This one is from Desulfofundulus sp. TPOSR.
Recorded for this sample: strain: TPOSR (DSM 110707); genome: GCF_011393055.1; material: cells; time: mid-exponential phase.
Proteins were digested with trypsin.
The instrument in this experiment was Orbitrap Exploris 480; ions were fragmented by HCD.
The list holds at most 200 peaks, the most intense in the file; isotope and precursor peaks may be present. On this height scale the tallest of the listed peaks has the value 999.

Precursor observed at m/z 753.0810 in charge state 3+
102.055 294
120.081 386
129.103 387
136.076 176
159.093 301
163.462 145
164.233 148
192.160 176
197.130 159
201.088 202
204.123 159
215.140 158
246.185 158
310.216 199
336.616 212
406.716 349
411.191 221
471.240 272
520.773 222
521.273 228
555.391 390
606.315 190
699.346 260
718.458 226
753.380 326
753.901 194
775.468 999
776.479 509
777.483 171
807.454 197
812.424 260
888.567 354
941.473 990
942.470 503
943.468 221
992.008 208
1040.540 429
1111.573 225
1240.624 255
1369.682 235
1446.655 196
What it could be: {"RDVQEALEVAEEIGYPVLVK": "99%"}
Formula: C101H165N25O33 | Monoisotopic mass: 2256.2002 Da | Mass error: +9.3 ppm | Share of listed intensity explained: 73% | Cleavages seen: 11 of 19 | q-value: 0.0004 | Protein: Biotin carboxylase (SAMN02745219_01776, A0A1M6GLE0) | Position in protein: 139-158 | Measured neutral mass: 2256.221 Da | Stretches of unproven order: R1-A6, P16-L18, V19-K20
Identified fragments: Imm-E at 102.055 | y1-H2O at 129.103 | Imm-Y at 136.076 | internal-PV at 197.130 | internal-EA at 201.088 | y2 at 246.185 | internal-PVL at 310.216 | b7^2 at 406.716 | b8^2 at 471.240 | b9^2 at 520.773 | b9^2 M+1 at 521.273 | y5 at 555.391 | b6 at 699.346 | y6 at 718.458 | y7 at 775.468 | y7 M+1 at 776.479 | y7 M+2 at 777.483 | b7 at 812.424 | y8 at 888.567 | b8 at 941.473 | b8 M+1 at 942.470 | b8 M+2 at 943.468 | b9 at 1040.540 | b10 at 1111.573 | b11 at 1240.624 | b12 at 1369.682